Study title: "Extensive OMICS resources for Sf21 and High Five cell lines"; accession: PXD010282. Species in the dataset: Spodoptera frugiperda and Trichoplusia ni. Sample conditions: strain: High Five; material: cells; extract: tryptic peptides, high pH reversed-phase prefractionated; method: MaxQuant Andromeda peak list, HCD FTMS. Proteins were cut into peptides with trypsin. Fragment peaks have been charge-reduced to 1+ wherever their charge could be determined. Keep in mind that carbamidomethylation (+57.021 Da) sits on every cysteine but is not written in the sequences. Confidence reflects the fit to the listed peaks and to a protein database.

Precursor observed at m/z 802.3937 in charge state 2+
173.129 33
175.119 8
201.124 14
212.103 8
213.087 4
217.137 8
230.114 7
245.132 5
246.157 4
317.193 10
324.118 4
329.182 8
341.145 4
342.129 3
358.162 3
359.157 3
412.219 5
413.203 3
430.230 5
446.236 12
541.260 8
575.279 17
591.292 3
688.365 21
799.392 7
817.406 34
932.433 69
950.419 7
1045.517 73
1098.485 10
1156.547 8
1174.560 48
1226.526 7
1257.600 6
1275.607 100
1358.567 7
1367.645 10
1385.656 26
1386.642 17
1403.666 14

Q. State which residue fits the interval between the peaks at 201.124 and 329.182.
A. With a residue mass of 128.059, glutamine (Q) matches the gap of 128.058.

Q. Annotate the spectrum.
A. y1 175.119, y2 246.157, y3 317.193, y4 446.236, y5 575.279, y6 688.365, y7 817.406, y8 932.433, y9 1045.517, y10 1174.560, y11 1275.607, y12 1403.666, b2 201.124, b3 329.182, b4 430.230, y7-H2O 799.392, y10-H2O 1156.547, y11-H2O 1257.600, y12-H2O 1385.656, y12-NH3 1386.642, b4-H2O 412.219, b4-NH3 413.203, b5-H2O 541.260, a2 173.129, QT-H2O internal 212.103, QT internal 230.114, QTE-H2O internal 341.145, ELD internal 358.162, QTE internal 359.157

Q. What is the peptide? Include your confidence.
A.
1. SLQTELDELEEAAR (99%)

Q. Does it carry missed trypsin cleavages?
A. Count: 0.

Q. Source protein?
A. Talin-1 isoform X1 (LOC113499982, A0A7E5W6Y1, Trichoplusia ni), residues 1078 to 1091.

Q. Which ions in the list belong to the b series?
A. b2, b3 and b4.

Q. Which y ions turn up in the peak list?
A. y1, y2, y3, y4, y5, y6, y7, y8, y9, y10, y11 and y12.